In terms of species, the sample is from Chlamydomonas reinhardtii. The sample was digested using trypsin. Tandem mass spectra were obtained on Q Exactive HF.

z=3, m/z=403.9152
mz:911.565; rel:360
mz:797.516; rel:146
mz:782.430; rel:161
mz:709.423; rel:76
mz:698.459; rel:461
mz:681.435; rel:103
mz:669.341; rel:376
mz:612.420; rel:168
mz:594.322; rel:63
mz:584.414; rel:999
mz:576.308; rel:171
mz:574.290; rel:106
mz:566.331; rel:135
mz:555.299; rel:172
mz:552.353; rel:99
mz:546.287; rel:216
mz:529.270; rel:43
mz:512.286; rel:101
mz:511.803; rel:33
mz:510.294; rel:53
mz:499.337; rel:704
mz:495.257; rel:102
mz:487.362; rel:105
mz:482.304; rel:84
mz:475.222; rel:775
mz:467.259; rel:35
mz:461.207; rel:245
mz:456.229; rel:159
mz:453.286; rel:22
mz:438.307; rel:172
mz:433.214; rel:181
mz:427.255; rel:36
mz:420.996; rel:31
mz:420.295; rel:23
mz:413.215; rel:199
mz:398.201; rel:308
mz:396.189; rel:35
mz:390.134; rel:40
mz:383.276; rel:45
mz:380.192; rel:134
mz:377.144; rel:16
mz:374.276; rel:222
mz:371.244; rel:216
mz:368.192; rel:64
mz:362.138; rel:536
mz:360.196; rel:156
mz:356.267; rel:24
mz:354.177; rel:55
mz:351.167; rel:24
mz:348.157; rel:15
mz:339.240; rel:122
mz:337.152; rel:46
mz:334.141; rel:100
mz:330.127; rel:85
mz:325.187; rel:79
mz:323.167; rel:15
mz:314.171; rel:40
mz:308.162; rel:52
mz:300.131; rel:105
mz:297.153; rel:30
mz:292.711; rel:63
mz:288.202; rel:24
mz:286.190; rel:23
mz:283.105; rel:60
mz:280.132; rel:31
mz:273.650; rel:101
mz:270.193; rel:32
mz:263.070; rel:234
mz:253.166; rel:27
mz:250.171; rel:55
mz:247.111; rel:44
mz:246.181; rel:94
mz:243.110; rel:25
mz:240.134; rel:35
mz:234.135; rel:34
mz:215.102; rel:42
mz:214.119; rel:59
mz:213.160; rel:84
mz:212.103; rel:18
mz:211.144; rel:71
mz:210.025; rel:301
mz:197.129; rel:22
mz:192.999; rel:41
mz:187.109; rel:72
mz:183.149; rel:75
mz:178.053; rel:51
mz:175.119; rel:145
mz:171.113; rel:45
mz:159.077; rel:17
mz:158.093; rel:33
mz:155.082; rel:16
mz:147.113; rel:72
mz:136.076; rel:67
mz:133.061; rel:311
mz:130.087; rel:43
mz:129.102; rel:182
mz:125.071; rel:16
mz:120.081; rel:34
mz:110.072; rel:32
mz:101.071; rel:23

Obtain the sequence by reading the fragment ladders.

Given a precursor m/z of 403.9152 and a charge of 3+, the neutral mass equals 1208.724 Da.

y series from the C-terminal end, starting value H2O + H+ (19.018):
y1 147.113: +128.095 = K
y2 246.181: +99.068 = V
y3 374.276: +128.095 = K
y4 487.362: +113.086 = L/I
y5 584.414: +97.052 = P
y6 698.459: +114.045 = N
y8 911.565: +213.106 = a gap that fits G + R, or N + V (order open)
Intact peptide (MH+) less the final y ion: 298.17 = a stretch of undetermined residues

b series, read from the N-terminus, starting from a proton (1.007):
b2 171.113: +170.106 = a gap that fits A + V, or G + L/I (order open)
b4 413.215: +242.102 = a gap that fits N + Q (order open)
b5 512.286: +99.071 = V

Joining the ladders at b 171.113 and y 911.565: 128.06 = Q
Joining the ladders at b 413.215 and y 911.565: 114.04 = N

Partial sequence: <170.106>QNVNPLKVK. Each L may be isoleucine.

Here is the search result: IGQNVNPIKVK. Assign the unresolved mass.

IG weighs 170.106, for the gap of 170.106.
Its calculated mass is 1208.724 Da, and the precursor gives 1208.724.

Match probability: 0.99
Fragment assignments: 101.07 = imm. Q; 129.10 = y1-H2O; 130.09 = y1-NH3; 147.11 = y1; 171.11 = b2; 246.18 = y2; 292.71 = y5++; 300.13 = int GQN; 325.19 = int NPI; 339.24 = int PIK; 356.27 = y3-H2O; 374.28 = y3; 396.19 = b4-NH3; 413.22 = b4; 438.31 = int PIKV; 453.29 = int NPIK; 487.36 = y4; 495.26 = b5-NH3; 511.80 = y9-NH3++; 512.29 = b5; 584.41 = y5; 681.44 = y6-NH3; 698.46 = y6; 911.57 = y8